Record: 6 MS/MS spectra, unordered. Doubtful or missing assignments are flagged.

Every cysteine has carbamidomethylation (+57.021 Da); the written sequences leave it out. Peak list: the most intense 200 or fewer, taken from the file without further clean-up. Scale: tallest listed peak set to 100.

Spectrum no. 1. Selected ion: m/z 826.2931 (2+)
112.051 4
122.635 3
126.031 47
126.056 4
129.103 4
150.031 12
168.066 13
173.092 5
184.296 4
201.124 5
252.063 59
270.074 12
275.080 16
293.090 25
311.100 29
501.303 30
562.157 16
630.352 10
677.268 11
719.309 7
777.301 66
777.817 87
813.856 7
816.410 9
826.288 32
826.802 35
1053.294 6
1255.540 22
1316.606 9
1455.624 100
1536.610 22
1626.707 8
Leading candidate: AEDS(+79.97)DS(+79.97)AGEEPKEK
Est. probability: 90%
Competing matches: nothing close
Formula: C59H96N16O35P2
Backbone bonds with an ion: 3 of 13
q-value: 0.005
Fragment matches: 777.301 prec-H3PO4++ | 826.288 prec++ | 501.303 y(4) | 677.268 y(12)-H3PO4++ | 630.352 y(5) | 816.410 y(7) | 1053.294 b(10)-H3PO4 | 173.092 a(2) | 129.103 y(1)-H2O

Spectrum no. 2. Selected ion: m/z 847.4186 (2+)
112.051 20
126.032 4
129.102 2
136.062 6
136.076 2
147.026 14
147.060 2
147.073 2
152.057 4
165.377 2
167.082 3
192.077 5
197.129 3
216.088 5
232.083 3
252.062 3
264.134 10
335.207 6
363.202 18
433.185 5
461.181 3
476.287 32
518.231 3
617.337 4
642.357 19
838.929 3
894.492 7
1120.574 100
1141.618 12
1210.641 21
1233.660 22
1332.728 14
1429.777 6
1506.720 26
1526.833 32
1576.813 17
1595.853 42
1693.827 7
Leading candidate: S(+79.97)PPVLPEPTAAIHER
Est. probability: 90%
Competing matches: nothing close
Formula: C72H117N20O25P
Backbone bonds with an ion: 5 of 14
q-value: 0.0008
Organism: Exaiptasia diaphana
Fragment matches: 1120.574 y(10) | 476.287 b(5)-H3PO4 | 1526.833 y(14) | 1233.660 y(11) | 363.202 b(4)-H3PO4 | 1332.728 y(12) | 264.134 b(3)-H3PO4 | 1693.827 prec | 1429.777 y(13) | 433.185 a(4) | 617.337 y(11)++ | 461.181 b(4) | 167.082 b(2)-H3PO4 | 197.129 int(PV)

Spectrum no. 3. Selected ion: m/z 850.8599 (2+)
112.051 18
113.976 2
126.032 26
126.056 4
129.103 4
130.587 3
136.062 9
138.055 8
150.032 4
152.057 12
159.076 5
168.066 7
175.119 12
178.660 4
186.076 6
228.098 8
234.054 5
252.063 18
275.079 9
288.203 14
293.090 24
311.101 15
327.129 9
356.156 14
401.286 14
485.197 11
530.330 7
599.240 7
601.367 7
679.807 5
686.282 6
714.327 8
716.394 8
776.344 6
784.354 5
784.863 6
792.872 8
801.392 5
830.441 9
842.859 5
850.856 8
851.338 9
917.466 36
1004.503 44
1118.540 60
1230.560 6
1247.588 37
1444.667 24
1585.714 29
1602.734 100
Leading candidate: TGS(+79.97)QENSSNDAEIIR
Est. probability: 98%
Competing matches: nothing close
Formula: C63H106N21O32P
Backbone bonds with an ion: 12 of 14
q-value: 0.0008
Organism: Exaiptasia diaphana
Fragment matches: 1118.540 y(10) | 1004.503 y(9) | 1247.588 y(11) | 917.466 y(8) | 1444.667 y(13)-H3PO4 | 356.156 b(4)-H3PO4 | 401.286 y(3) | 288.203 y(2) | 175.119 y(1) | 485.197 b(5)-H3PO4 | 830.441 y(7) | 716.394 y(6) | 228.098 b(3)-H3PO4 | 850.856 prec++ | 530.330 y(4) | 599.240 b(6)-H3PO4 | 601.367 y(5) | 1230.560 y(11)-NH3 | 679.807 y(12)-NH3++ | 159.076 b(2)

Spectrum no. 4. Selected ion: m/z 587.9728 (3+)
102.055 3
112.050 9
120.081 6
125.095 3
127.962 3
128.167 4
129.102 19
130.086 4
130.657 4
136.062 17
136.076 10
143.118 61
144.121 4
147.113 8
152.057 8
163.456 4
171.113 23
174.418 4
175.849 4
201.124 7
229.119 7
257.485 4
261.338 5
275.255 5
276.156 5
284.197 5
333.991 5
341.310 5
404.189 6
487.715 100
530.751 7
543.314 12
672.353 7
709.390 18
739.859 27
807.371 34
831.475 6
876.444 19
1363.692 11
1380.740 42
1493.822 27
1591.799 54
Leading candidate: AVIDDSIKIPS(+79.97)PAVEK
Est. probability: 90%
Competing matches: nothing close
Formula: C75H129N18O28P
Backbone bonds with an ion: 7 of 15
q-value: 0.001
Organism: Exaiptasia diaphana
Fragment matches: 143.118 a(2) | 1591.799 y(14) | 1380.740 y(13)-H3PO4 | 807.371 y(7) | 1493.822 y(14)-H3PO4 | 739.859 y(13)++ | 171.113 b(2) | 129.102 y(1)-H2O | 709.390 y(7)-H3PO4 | 543.314 y(5) | 1363.692 y(12) | 147.113 y(1) | 229.119 int(ID) | 201.124 int(SI) | 404.189 y(7)++ | 284.197 b(3) | 276.156 y(2) | 144.121 a(2) isotope | 130.086 y(1)-NH3 | 102.055 Imm-E

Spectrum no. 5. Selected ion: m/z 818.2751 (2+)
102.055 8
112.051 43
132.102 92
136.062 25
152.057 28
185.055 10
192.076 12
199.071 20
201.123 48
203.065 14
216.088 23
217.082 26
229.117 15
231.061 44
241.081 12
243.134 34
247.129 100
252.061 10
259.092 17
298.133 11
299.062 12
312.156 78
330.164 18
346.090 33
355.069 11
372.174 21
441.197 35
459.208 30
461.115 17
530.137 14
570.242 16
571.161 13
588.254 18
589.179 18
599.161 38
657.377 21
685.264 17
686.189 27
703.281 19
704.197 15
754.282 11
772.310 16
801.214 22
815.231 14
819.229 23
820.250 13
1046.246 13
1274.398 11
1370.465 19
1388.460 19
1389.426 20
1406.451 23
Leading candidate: ESLEEDSS(+79.97)SDDDDI
Est. probability: 40%
Competing matches: ESLEEDS(+79.97)SSDDDDI [30%]; ESLEEDSSS(+79.97)DDDDI [30%]
Too few site-determining ions to place the modification firmly.
Organism: Exaiptasia diaphana
Fragment matches for the leading candidate: 247.129 y(2) | 132.102 y(1) | 312.156 b(3)-H2O | 201.123 int(SL) | 231.061 int(DD) | 441.197 b(4)-H2O | 243.134 int(LE) | 346.090 int(DDD) | 459.208 b(4) | 217.082 b(2) | 199.071 b(2)-H2O | 1389.426 b(12) | 703.281 b(6) | 588.254 b(5) | 330.164 b(3) | 461.115 int(DDDD) | 685.264 b(6)-H2O | 259.092 int(EE) | 772.310 b(7)-H2O | 570.242 b(5)-H2O | 229.117 y(2)-H2O | 203.065 int(DS) | 241.081 int(EE-H2O) | 1274.398 b(11) | 185.055 int(DS-H2O) | 102.055 a(1)

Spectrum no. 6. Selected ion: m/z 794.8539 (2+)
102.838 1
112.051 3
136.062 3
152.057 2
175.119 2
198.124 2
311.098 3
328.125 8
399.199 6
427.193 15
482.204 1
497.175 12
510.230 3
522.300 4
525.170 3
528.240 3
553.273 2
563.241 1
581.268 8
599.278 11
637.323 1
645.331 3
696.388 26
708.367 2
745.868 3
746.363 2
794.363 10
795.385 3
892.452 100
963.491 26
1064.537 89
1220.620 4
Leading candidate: SNS(+79.97)GVTAPSADFSLR
Est. probability: 65%
Competing matches: S(+79.97)NSGVTAPSADFSLR [30%]
Too few site-determining ions to place the modification firmly.
Organism: Exaiptasia diaphana
Fragment matches for the leading candidate: 892.452 y(8) | 1064.537 y(10) | 963.491 y(9) | 427.193 b(5)-H3PO4 | 497.175 a(5) | 599.278 b(7)-H3PO4 | 328.125 b(4)-H3PO4 | 522.300 y(4) | 1220.620 y(12) | 745.868 prec-H3PO4++ | 645.331 y(13)-H3PO4++ | 525.170 b(5) | 528.240 b(6)-H3PO4 | 175.119 y(1) | 746.363 prec-H3PO4++ isotope | 708.367 y(6) | 637.323 y(5)

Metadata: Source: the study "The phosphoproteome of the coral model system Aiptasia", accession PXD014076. The sample material stems from Exaiptasia diaphana. Urea lysis, FASP trypsin/Lys-C digestion, high pH reversed-phase fractionation, TiO2 phosphopeptide enrichment, nanoLC on C18 with Q Exactive HF (DDA) or Orbitrap Fusion Lumos (DIA). Proteins were cut into peptides with trypsin. Note that fragments of known charge are reported as if singly charged.